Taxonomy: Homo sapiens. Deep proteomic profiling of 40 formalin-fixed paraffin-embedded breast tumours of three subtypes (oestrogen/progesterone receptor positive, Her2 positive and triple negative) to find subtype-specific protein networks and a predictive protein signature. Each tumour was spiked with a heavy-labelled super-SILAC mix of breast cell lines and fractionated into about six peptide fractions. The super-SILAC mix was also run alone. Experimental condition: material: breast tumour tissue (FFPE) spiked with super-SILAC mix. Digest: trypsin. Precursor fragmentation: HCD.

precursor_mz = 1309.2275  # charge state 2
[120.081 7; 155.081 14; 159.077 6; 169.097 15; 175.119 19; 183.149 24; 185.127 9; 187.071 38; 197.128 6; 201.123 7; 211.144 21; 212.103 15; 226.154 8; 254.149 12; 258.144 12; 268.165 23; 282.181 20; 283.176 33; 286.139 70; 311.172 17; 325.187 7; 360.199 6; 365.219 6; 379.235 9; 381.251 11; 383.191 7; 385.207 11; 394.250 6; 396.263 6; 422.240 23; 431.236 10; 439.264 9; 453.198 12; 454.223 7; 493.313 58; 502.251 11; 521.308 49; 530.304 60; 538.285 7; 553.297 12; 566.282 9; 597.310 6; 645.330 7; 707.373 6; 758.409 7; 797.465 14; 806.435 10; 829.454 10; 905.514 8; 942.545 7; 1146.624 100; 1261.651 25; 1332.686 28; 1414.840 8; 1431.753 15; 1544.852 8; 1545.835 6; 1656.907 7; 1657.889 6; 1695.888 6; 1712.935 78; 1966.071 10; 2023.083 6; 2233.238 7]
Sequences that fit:
1. GEVVPLGPGVPALVAN(deam)GFLALDVAANR (very high, 99%)
Chemical formula: C119H193N31O35; Share of listed intensity explained: 78%; Bond coverage: 20 of 26; Protein: Uncharacterized protein KIAA2013 (KIAA2013, Q8IYS2); Protein's organism: Homo sapiens; Residues whose order the peaks leave open: G1-E2, P5-L6, P8-G9, P11-A12, G17-F18, A25-N26
Matched peaks:
120.081 → immonium F
155.081 → internal GP
159.077 → a2
169.097 → internal PA
175.119 → y1
183.149 → internal PL-CO
185.127 → internal AL
187.071 → b2
197.128 → internal VP
211.144 → internal PL
212.103 → internal GPG
254.149 → internal PGV
258.144 → a3
268.165 → internal PLG
282.181 → internal PAL
286.139 → b3
311.172 → internal GPGV
325.187 → internal LGPG
360.199 → y3
365.219 → internal PLGP
381.251 → internal VPAL
385.207 → b4
422.240 → internal PLGPG
431.236 → y4
521.308 → internal PLGPGV
530.304 → y5
645.330 → y6
707.373 → y14-H2O++
758.409 → y7
806.435 → b9
829.454 → y8
905.514 → b10
942.545 → y9
1146.624 → y11
1261.651 → y12
1332.686 → y13
1431.753 → y14
1544.852 → y15
1657.889 → b18-H2O
1695.888 → y17-NH3
1712.935 → y17
1966.071 → y20
2023.083 → y21
2233.238 → y23